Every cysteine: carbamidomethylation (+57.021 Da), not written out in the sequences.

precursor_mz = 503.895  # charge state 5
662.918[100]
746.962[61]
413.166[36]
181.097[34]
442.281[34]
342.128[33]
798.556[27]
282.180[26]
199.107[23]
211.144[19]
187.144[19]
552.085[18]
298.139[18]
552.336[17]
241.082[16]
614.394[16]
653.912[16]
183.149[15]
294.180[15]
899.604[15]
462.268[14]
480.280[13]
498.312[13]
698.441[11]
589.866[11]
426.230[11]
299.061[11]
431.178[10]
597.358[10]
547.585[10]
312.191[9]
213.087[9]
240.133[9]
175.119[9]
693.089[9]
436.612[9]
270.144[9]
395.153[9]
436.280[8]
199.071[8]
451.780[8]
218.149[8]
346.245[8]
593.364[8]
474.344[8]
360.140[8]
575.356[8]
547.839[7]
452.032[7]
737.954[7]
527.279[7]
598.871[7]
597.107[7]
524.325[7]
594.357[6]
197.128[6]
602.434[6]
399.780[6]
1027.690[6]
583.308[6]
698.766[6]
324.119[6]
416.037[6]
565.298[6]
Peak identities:
181.097: int PT-H2O
183.149: int PL-CO
197.128: int PV
199.107: int PT
211.144: int PL
218.149: y2
240.133: int APA
241.082: b2-H2O
270.144: int TAP
282.180: int APL
294.180: int PTI-H2O
298.139: int PAE
312.191: int PTI
342.128: b3-H2O
346.245: y3
360.140: b3
399.780: y7++
413.166: b4-H2O
431.178: b4
442.281: y12+++
474.344: y4
480.280: int PLAPT
498.312: y14+++
527.279: int PAEKT
593.364: int PLAPTI
602.434: y5
614.394: y11++
653.912: y12-H2O++
662.918: y12++
698.441: y13++
737.954: y14-H2O++
746.962: y14++
798.556: y7
899.604: y8
1027.690: y9
Match: [Acetyl]-SETAPLAPTIPAPAEKTPVKKKAK
Match confidence: 0.99
Source protein: Histone H1.3 (H1-3, P16402)
Position in protein: 2-25
Residues the ladder does not order: S1-T3, P5-I10, A14-E15, P18-V19, A23-K24

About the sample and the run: The biological source of the sample is Homo sapiens. Sample details: clinical group: rheumatoid arthritis; material: CD14+ monocytes; method: LC-MS/MS Q Exactive. The digest was prepared with trypsin. MS2 fragmentation method: HCD.